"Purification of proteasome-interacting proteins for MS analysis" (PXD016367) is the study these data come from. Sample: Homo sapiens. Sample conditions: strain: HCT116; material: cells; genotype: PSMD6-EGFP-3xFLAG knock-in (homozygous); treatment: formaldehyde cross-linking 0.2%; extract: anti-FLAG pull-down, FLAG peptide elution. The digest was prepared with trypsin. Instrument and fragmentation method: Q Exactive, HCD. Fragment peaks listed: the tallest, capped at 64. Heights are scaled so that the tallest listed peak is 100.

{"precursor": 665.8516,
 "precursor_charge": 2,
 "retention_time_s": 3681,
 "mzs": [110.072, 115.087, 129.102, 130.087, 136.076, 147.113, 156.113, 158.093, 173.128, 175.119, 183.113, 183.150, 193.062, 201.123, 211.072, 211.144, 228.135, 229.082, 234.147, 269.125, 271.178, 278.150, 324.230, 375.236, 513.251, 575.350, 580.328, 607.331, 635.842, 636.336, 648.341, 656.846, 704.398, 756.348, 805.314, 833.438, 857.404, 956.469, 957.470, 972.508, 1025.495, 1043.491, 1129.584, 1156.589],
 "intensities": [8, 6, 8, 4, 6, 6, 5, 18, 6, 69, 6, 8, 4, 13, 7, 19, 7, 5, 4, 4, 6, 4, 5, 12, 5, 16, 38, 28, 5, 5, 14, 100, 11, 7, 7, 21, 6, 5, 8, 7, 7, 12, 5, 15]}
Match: (+42.01)-EGIREETVSLR [likely, 75%]; none of these [unlikely, 25%]
Measured neutral mass: 1329.689 Da
Peak labels: 158.093: y1-NH3, 173.128: internal TV-CO, 175.119: y1, 183.113: internal TV-H2O, 201.123: internal TV, 211.072: b2-H2O, 229.082: b2, 271.178: y2-NH3, 375.236: y3, 513.251: b9-H2O++, 575.350: y5, 580.328: y10++, 656.846: precursor-H2O++, 704.398: y6, 756.348: b6, 833.438: y7, 857.404: b7, 956.469: b8, 972.508: y8-NH3, 1025.495: b9-H2O, 1043.491: b9, 1156.589: b10